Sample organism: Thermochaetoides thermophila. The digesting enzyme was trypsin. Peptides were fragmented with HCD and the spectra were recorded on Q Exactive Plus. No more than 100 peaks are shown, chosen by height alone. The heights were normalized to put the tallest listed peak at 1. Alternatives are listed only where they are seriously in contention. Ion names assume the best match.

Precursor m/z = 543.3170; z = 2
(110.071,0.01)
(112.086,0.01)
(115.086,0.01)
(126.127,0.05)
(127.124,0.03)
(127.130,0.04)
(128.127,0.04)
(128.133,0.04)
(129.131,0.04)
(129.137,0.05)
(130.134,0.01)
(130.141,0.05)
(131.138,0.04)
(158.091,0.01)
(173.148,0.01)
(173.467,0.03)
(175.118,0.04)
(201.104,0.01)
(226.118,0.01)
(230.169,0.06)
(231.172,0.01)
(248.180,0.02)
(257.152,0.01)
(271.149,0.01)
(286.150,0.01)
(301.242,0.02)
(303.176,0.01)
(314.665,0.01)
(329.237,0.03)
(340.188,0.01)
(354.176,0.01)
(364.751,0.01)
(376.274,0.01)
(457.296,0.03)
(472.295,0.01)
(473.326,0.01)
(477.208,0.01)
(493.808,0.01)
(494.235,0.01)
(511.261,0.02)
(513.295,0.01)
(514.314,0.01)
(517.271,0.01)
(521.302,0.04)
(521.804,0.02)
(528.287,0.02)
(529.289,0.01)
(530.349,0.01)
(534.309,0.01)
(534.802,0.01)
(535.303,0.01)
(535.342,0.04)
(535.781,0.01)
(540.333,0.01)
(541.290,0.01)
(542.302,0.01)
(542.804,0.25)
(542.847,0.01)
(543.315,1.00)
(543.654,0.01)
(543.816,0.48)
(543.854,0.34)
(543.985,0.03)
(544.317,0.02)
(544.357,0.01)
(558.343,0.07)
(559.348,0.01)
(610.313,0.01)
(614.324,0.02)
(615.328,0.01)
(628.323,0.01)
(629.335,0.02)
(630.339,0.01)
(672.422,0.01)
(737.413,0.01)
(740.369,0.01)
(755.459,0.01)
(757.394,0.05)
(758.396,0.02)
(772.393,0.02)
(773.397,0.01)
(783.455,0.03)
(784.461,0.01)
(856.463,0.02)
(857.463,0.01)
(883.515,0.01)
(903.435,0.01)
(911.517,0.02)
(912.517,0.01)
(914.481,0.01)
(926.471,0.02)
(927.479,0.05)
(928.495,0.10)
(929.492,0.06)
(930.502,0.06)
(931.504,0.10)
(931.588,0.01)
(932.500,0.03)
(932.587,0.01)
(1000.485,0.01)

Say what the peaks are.
ion	m/z
imm(R-NH3)	112.086
reporter ion	126.127
reporter ion	127.124
reporter ion	127.130
reporter ion	128.127
reporter ion	128.133
reporter ion	129.131
reporter ion	129.137
reporter ion	130.134
reporter ion	130.141
reporter ion	131.138
y1-NH3	158.091
y1	175.118
tag ion	230.169
tag ion isotope	231.172
y2-NH3	286.150
a1	301.242
y2	303.176
b1	329.237
PQQ internal	354.176
b2	457.296
y4-NH3	511.261
y4	528.287
y4 isotope	529.289
a3	530.349
prec-H2O++	534.309
prec-NH3++	534.802
prec-NH3++ isotope	535.303
b3-H2O	540.333
prec++	543.315
prec++ isotope	543.816
prec++ 2nd isotope	544.317
b3	558.343
b3 isotope	559.348
y5	629.335
y5 isotope	630.339
y6-NH3	740.369
a5	755.459
y6	757.394
y6 isotope	758.396
b5	783.455
b5 isotope	784.461
a6	883.515
b6	911.517
b6 isotope	912.517

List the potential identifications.
(tmt)-VQTPQQR
Confidence: 0.98